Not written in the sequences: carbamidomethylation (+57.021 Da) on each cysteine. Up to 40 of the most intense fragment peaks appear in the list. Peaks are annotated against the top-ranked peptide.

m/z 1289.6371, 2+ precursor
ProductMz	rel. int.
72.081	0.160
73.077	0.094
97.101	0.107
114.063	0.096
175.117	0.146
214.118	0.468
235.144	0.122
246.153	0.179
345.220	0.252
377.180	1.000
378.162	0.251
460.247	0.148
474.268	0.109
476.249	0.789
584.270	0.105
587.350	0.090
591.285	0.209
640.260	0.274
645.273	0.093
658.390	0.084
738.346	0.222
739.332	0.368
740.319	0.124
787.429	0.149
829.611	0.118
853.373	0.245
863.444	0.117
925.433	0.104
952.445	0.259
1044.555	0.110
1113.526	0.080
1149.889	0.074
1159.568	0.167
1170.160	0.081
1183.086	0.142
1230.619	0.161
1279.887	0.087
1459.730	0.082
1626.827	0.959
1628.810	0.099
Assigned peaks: 377.180 b3, 1626.827 y16, 476.249 b4, 214.118 b2, 952.445 b8, 345.220 y3, 378.162 int(YVD), 853.373 b7, 738.346 b6, 591.285 b5, 246.153 y2, 1230.619 y12, 72.081 immonium V, 787.429 y7, 175.117 y1, 1183.086 y22 2+, 863.444 y17 2+, 1044.555 y10, 474.268 y4, 587.350 y5, 658.390 y6
Peptide call: (carb)-AVYVDFDVPADLADSAVEALEVAR (0.90)
PTMs: carbamylation on the N-terminus
Formula: C114H176N28O40
Calculated monoisotopic mass: 2577.2599 Da
Organism: Haloferax mediterranei
Measured neutral mass: 2577.260 Da

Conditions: Sample from Haloferax mediterranei ATCC 33500. Experimental condition: strain: R-4 (ATCC 33500); material: membrane fraction (detergent micelles); genotype: wild type; treatment: anaerobic with 50 mM nitrate (denitrifying); time: 6 days anaerobic incubation; medium: 20% salt water with 0.5% yeast extract; extract: Triton X-100 solubilised membrane proteins; method: reversed-phase peptide LC, positive ESI QTOF, Auto MS/MS. Proteins were proteolysed with trypsin. The fragmentation method was CID.